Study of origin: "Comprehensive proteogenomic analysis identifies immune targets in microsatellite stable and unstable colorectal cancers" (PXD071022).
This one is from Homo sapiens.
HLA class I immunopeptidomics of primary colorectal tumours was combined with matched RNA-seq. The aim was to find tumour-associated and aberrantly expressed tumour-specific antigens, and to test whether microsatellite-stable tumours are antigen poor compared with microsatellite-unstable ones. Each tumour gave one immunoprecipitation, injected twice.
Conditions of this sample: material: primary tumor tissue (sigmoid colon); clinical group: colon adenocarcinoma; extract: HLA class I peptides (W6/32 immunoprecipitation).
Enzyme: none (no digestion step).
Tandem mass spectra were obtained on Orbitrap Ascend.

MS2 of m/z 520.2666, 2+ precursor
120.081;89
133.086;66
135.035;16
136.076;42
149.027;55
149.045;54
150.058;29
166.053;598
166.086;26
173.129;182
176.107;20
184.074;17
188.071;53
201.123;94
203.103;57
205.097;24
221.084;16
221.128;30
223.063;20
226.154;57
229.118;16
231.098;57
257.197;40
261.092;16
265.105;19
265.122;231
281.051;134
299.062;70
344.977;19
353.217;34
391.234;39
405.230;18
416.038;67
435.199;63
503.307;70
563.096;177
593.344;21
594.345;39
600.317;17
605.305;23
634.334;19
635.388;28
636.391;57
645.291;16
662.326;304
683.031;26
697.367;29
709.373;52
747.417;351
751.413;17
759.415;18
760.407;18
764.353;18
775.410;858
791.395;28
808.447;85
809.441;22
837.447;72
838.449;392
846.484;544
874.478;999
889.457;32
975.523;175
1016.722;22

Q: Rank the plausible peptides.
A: RYDLGGLVM[Oxidation]
Confidence: confident, 99%

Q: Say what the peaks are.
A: 166.053 y1 +M[Oxidation], 265.122 y2 +V, 435.199 b3 +RYD, 605.305 b5 +LG, 662.326 b6 +G, 775.410 b7 +L, 874.478 b8 +V, 201.123 y2-CH4SO, 634.334 a6, 747.417 a7, 846.484 a8, 229.118 DL internal, 136.076 imm. Y

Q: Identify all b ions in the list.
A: b3, b5, b6, b7 and b8.

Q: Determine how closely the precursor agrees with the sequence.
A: We calculate m/z 520.2657, so the error is +1.8 ppm.

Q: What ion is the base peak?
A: You are looking at b8 at m/z 874.478, which corresponds to the first 8 residues (RYDLGGLV), charge 1+.